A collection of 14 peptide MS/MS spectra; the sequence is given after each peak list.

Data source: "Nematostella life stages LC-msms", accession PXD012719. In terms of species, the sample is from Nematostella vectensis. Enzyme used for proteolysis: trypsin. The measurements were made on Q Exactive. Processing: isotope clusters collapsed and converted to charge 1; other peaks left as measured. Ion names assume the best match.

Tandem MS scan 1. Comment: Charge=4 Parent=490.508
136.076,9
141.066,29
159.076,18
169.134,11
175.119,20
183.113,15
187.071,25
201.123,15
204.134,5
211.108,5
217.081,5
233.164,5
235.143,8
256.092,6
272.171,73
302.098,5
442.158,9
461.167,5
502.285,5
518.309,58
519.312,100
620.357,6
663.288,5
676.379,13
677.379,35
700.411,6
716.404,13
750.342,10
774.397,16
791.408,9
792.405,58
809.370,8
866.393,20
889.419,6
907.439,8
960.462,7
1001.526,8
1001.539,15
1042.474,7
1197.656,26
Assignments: y2 at 204.134 | y6 at 700.411 | y9 at 1001.539 | y11 at 1197.656 | b5 at 663.288 | a2 at 233.164
Best match: FINQC[+57.0215]VPVSVDKRPDGK
Conf.: good, 90%
Molecular formula: C85H139N25O26S | Theoretical neutral mass: 1958.0044 Da | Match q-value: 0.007 | Protein: thioredoxin-disulfide reductase (NADPH) (NEMVEDRAFT_v1g88954, A7RPR5) | Stretches of unproven order: F1-C5, P7-V8, S9-D11, K12-D15, G16-K17

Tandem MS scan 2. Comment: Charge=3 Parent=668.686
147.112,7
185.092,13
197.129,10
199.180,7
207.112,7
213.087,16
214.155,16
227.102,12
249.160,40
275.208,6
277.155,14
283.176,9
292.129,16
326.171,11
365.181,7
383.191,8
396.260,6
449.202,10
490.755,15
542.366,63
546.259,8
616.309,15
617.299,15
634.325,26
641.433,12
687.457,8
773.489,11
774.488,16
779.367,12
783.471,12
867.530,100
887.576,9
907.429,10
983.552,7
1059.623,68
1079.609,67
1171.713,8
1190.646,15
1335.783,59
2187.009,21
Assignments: y1 at 147.112 | y5 at 542.366 | y6 at 641.433 | y8 at 867.530 | y10 at 1079.609 | b6 at 634.325 | y11-NH3 at 1190.646 | b3-NH3 at 326.171 | b4-NH3 at 383.191 | b5-NH3 at 546.259 | b6-H2O at 616.309 | b7-H2O at 779.367 | b8-H2O at 907.429 | a2 at 214.155 | internal PD-CO at 185.092 | internal VP at 197.129 | internal PD at 213.087 | internal PE at 227.102 | internal PGK at 283.176 | internal YQ at 292.129 | internal PGKL at 396.260
Best match: QITGYAYQPDPEVPGKLK
Conf.: good, 90%
Molecular formula: C92H142N22O28 | Theoretical neutral mass: 2003.0364 Da | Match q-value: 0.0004 | Protein: Lipocalin/cytosolic fatty-acid binding domain-containing protein (NEMVEDRAFT_v1g170611, A7SH61) | Stretches of unproven order: Q1-A6, Y7-Q8, P9-D10, P11-E12, P14-L17

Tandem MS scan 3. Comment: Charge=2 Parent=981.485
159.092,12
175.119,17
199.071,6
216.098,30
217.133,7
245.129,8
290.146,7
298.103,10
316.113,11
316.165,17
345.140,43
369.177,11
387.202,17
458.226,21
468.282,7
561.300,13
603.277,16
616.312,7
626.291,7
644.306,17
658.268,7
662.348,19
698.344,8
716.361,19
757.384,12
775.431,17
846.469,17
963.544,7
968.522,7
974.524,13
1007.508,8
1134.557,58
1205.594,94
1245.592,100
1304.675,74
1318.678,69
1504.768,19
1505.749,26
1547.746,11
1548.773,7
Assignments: y1 at 175.119 | y2 at 290.146 | y5 at 561.300 | y6 at 662.348 | y7 at 775.431 | y8 at 846.469 | y9 at 974.524 | y10 at 1134.557 | y11 at 1205.594 | y12 at 1318.678 | y13 at 1504.768 | b2 at 216.098 | b3 at 345.140 | b4 at 458.226 | b5 at 644.306 | b6 at 757.384 | b2-NH3 at 199.071 | b5-H2O at 626.291 | a5 at 616.312 | imm. W at 159.092
Best match: SQELWLAC[+57.0215]QALTSAIDR
Conf.: good, 90%
Molecular formula: C84H136N24O28S | Theoretical neutral mass: 1960.9677 Da | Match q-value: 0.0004 | Protein: MICOS complex subunit MIC60 (NEMVEDRAFT_v1g50774, A7SYX7) | Stretches of unproven order: S1-Q2, S13-I15

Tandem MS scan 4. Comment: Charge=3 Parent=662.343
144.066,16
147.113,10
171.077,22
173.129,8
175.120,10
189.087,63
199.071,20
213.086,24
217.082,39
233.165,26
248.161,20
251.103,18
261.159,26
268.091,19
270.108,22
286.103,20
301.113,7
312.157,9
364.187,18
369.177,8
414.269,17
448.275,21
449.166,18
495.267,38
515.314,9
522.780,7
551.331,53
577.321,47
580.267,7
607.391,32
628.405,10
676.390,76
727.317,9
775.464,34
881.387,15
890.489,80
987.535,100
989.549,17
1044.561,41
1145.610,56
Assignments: y1 at 147.113 | y2 at 248.161 | y4 at 448.275 | y5 at 577.321 | y6 at 676.390 | y7 at 775.464 | y8 at 890.489 | y9 at 987.535 | y10 at 1044.561 | y10^2 at 522.780 | y11 at 1145.610 | b2 at 217.082 | b5 at 580.267 | b6 at 727.317 | b2-H2O at 199.071 | b3-H2O at 286.103 | b4-H2O at 449.166 | a2 at 189.087 | internal PD at 213.086 | internal LF-CO at 233.165 | internal SY at 251.103 | internal LF at 261.159 | internal GPD at 270.108 | internal PDV at 312.157 | internal SYL at 364.187 | internal GPDV at 369.177
Best match: DTSYLFITGPDVVETVTK
Conf.: firm, 99%
Molecular formula: C90H141N19O31 | Theoretical neutral mass: 1984.0041 Da | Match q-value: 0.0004 | Protein: Propionyl-CoA carboxylase beta chain, mitochondrial (NEMVEDRAFT_v1g188859, A7SED5) | Stretches of unproven order: D1-T2, S3-L5, T15-V16

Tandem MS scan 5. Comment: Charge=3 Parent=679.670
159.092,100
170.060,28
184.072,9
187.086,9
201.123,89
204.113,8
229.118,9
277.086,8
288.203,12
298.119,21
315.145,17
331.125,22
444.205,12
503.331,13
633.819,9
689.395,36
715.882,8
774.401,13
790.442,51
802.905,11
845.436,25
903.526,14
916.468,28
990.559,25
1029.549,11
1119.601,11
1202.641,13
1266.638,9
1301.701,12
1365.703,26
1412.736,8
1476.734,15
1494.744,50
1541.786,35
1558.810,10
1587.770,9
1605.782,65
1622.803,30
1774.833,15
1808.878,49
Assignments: y4 at 503.331 | y6 at 689.395 | y7 at 790.442 | y8 at 903.526 | y9 at 990.559 | y10 at 1119.601 | y11 at 1266.638 | y11^2 at 633.819 | y12 at 1365.703 | y13 at 1494.744 | y14 at 1622.803 | y15 at 1808.878 | b2 at 229.118 | y11-CH4SO at 1202.641 | y12-CH4SO at 1301.701 | y13-H2O at 1476.734 | y14-CH4SO at 1558.810 | y14-NH3 at 1605.782 | y14-H2O^2 at 802.905 | a2 at 201.123 | internal M[+15.9949]E at 277.086 | internal WQ at 315.145 | imm. W at 159.092
Best match: DIWQEVM[+15.9949]ESLTGESLRK
Conf.: firm, 99%
Molecular formula: C87H141N23O31S | Theoretical neutral mass: 2035.9885 Da | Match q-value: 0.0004 | Protein: Acid phosphatase (NEMVEDRAFT_v1g239170, A7RLP2) | Stretches of unproven order: D1-I2, G12-E13, S14-K17

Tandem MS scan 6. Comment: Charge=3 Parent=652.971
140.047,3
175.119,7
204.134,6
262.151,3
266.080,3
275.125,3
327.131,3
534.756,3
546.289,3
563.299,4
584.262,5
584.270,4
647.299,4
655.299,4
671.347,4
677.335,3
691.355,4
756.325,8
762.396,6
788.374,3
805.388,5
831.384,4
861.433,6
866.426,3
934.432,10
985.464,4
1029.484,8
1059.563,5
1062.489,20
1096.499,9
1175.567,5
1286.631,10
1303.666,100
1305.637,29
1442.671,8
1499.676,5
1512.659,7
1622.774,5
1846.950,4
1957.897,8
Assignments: y2 at 204.134 | b6 at 671.347 | b7 at 831.384 | b9 at 1096.499 | b12^2 at 756.325 | parent-NH3^3 at 647.299
Best match: RGQTVEC[+57.0215]HQWNDIEGK
Conf.: good, 90%
Molecular formula: C81H125N27O28S | Theoretical neutral mass: 1955.8908 Da | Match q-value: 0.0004 | Protein: Uncharacterized protein (NEMVEDRAFT_v1g215773, A7SQD4) | Stretches of unproven order: R1-E6, H8-Q9, W10-D12, I13-E14, G15-K16

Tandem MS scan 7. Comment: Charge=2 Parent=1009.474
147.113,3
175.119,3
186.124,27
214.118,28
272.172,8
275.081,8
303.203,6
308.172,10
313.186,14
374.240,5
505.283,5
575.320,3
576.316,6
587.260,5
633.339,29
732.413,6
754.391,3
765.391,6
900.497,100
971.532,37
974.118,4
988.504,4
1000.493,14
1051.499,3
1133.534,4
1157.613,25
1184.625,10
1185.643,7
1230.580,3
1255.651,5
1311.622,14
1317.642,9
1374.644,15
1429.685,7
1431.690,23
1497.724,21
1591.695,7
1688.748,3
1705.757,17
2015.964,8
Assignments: y1 at 147.113 | y3 at 303.203 | y4 at 374.240 | y5 at 505.283 | y6 at 576.316 | y7 at 633.339 | y8 at 732.413 | y10 at 900.497 | y11 at 971.532 | y12 at 1157.613 | y13 at 1317.642 | y15 at 1431.690 | y17 at 1705.757 | b2 at 214.118 | b3 at 313.186 | b5 at 587.260 | y17-NH3 at 1688.748 | a2 at 186.124 | internal NC[+57.0215] at 275.081
Best match: NVVNC[+57.0215]GGC[+57.0215]WAPAVGAMAGVK
Conf.: firm, 99%
Molecular formula: C85H136N26O25S3 | Theoretical neutral mass: 2016.9332 Da | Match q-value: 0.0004 | Protein: Sarcosine dehydrogenase, mitochondrial (NEMVEDRAFT_v1g174872, A7SVT6) | Stretches of unproven order: N1-V2, N4-C5, P11-A12, G18-V19

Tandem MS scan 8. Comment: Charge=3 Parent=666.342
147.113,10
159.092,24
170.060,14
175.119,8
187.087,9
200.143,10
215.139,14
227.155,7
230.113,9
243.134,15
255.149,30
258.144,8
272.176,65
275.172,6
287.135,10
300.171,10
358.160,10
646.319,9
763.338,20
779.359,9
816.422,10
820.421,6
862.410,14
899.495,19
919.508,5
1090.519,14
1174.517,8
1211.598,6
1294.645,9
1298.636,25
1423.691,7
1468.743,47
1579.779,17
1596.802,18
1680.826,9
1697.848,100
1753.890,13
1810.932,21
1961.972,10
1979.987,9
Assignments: y1 at 147.113 | y2 at 275.172 | y6 at 779.359 | y9 at 1211.598 | y10 at 1298.636 | y12 at 1468.743 | y13 at 1596.802 | y14 at 1697.848 | y15 at 1810.932 | b2 at 300.171 | y2-NH3 at 258.144 | y13-NH3 at 1579.779 | y14-NH3 at 1680.826 | a2 at 272.176 | internal IT at 215.139 | internal TQ at 230.113 | internal TQG at 287.135 | imm. W at 159.092
Best match: WITQGISYLRPYDEQK
Conf.: firm, 99%
Molecular formula: C92H137N23O27 | Theoretical neutral mass: 1996.0054 Da | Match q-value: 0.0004 | Stretches of unproven order: G5-I6, Y8-R10, P11-E14

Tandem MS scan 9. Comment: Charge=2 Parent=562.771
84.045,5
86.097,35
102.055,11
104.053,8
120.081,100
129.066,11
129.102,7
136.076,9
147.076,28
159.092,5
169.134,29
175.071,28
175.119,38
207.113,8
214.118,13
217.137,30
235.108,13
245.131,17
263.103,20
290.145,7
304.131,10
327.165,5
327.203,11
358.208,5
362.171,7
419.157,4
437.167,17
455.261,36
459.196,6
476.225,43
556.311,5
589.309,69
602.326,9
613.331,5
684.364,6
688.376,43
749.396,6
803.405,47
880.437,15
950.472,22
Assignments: y1 at 175.119 | y2 at 290.145 | y3 at 476.225 | y4 at 589.309 | y5 at 688.376 | y6 at 803.405 | y7 at 950.472 | b2 at 175.071 | b4 at 437.167 | y3-NH3 at 459.196 | b3-H2O at 304.131 | b4-H2O at 419.157 | a2 at 147.076 | internal SF-CO at 207.113 | internal SF at 235.108 | internal FD at 263.103 | internal FDV at 362.171 | imm. L/I at 86.097 | imm. F at 120.081 | imm. W at 159.092
Best match: SSFDVIWDR
Conf.: firm, 99%
Molecular formula: C51H73N13O16 | Theoretical neutral mass: 1123.5298 Da | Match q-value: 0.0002 | Protein: Thiopurine S-methyltransferase (NEMVEDRAFT_v1g83542, A7RJ34) | Stretches of unproven order: none

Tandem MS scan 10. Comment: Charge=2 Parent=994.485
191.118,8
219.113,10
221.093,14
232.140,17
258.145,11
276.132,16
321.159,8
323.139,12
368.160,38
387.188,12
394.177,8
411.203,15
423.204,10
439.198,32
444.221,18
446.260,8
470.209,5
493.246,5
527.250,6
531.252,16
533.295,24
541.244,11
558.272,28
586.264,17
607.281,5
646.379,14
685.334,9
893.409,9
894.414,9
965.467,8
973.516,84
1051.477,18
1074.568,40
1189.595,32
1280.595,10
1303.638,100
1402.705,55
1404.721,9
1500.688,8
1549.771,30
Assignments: y4 at 446.260 | y5 at 533.295 | y6 at 646.379 | y9 at 973.516 | y10 at 1074.568 | y11 at 1189.595 | y12 at 1303.638 | y13 at 1402.705 | y14 at 1549.771 | b2 at 221.093 | b3 at 368.160 | b4 at 439.198 | b5 at 586.264 | b6 at 685.334 | y2-H2O at 258.145 | a4 at 411.203 | a5 at 558.272 | internal FA-CO at 191.118 | internal FA at 219.113 | internal GFA at 276.132 | internal SAVE at 387.188 | internal GFAF at 423.204
Best match: YGFAFVNDTPTELSAVEK
Conf.: firm, 99%
Molecular formula: C91H134N20O30 | Theoretical neutral mass: 1986.9575 Da | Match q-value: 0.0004 | Protein: Trimethyllysine dioxygenase, mitochondrial (NEMVEDRAFT_v1g122521, A7SLB9) | Stretches of unproven order: Y1-G2, P10-E12, A15-K18

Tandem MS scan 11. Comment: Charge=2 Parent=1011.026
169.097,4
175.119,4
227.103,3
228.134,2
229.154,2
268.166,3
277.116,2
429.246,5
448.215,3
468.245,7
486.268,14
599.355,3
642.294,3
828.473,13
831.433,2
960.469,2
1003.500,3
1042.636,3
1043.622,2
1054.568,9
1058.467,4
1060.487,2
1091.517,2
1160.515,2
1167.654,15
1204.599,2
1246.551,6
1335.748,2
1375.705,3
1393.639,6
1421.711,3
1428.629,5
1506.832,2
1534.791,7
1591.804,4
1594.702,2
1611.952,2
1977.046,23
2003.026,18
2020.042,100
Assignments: y1 at 175.119 | y8 at 831.433 | y9 at 960.469 | y10 at 1091.517 | y11 at 1204.599
Best match: LAQVYEILMEGTAEIGQR
Conf.: good, 90%
Molecular formula: C88H145N23O29S | Theoretical neutral mass: 2020.0299 Da | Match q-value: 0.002 | Protein: VWFC domain-containing protein (NEMVEDRAFT_v1g244261, A7SC95) | Stretches of unproven order: L1-I7, G11-Q17

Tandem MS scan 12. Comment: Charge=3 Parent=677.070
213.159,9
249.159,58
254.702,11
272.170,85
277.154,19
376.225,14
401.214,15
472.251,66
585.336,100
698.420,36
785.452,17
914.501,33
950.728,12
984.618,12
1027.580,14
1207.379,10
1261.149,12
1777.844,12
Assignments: y2 at 272.170 | y3 at 401.214 | y4 at 472.251 | y5 at 585.336 | y6 at 698.420 | y7 at 785.452 | y8 at 914.501 | y9 at 1027.580 | b2 at 277.154 | b3 at 376.225 | b9-H2O at 984.618 | a2 at 249.159 | internal LV at 213.159
Best match: YLVLVVTTLLESLIAEPR
Conf.: firm, 99%
Molecular formula: C95H161N21O27 | Theoretical neutral mass: 2028.1871 Da | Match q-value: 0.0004 | Protein: Importin N-terminal domain-containing protein (NEMVEDRAFT_v1g182805, A7RWP4) | Stretches of unproven order: Y1-L2, L4-L9, P17-R18

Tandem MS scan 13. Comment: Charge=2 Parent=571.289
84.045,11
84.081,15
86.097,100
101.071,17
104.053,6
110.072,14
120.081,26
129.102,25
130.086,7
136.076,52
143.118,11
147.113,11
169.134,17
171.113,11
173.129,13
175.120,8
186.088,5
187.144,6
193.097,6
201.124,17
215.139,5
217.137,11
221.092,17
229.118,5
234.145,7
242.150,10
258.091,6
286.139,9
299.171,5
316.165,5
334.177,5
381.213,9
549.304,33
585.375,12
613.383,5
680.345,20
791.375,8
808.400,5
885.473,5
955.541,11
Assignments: y1 at 147.113 | y2 at 234.145 | y3 at 381.213 | y5 at 549.304 | y6 at 680.345 | y7 at 808.400 | b2 at 221.092 | b3 at 334.177 | y1-H2O at 129.102 | y1-NH3 at 130.086 | y7-NH3 at 791.375 | b3-H2O at 316.165 | a2 at 193.097 | internal GL-CO at 143.118 | internal GL at 171.113 | internal LQ at 242.150 | internal GLQ at 299.171 | imm. Q-NH3 at 84.045 | imm. K-NH3 at 84.081 | imm. L/I at 86.097 | imm. Q at 101.071 | imm. M at 104.053 | imm. F at 120.081 | imm. Y at 136.076
Best match: YGLQMPAFSK
Conf.: firm, 99%
Molecular formula: C53H80N12O14S | Theoretical neutral mass: 1140.5638 Da | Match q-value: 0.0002 | Protein: Calponin-homology (CH) domain-containing protein (NEMVEDRAFT_v1g136666, A7SXE6) | Stretches of unproven order: Y1-G2, P6-A7

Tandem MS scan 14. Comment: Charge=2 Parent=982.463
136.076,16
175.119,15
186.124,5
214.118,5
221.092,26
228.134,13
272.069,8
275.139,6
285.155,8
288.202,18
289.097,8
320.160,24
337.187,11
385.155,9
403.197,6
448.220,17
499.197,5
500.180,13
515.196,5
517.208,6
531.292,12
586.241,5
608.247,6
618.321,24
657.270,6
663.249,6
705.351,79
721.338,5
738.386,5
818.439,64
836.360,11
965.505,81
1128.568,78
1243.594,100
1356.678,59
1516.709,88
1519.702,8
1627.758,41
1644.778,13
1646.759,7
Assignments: y1 at 175.119 | y2 at 288.202 | y4 at 531.292 | y5 at 618.321 | y6 at 705.351 | y7 at 818.439 | y8 at 965.505 | y9 at 1128.568 | y10 at 1243.594 | y11 at 1356.678 | y12 at 1516.709 | y13 at 1644.778 | b2 at 221.092 | b3 at 320.160 | b4 at 448.220 | b5 at 608.247 | b6 at 721.338 | b7 at 836.360 | internal VQ at 228.134 | internal GVQ at 285.155 | internal QC[+57.0215] at 289.097 | internal QC[+57.0215]LD at 517.208 | imm. Y at 136.076
Best match: YGVQC[+57.0215]LDYFLSSNELR
Conf.: firm, 99%
Molecular formula: C87H130N22O28S | Theoretical neutral mass: 1962.9146 Da | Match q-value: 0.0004 | Protein: Granulins domain-containing protein (NEMVEDRAFT_v1g214367, A7SM19) | Stretches of unproven order: Y1-G2, N13-E14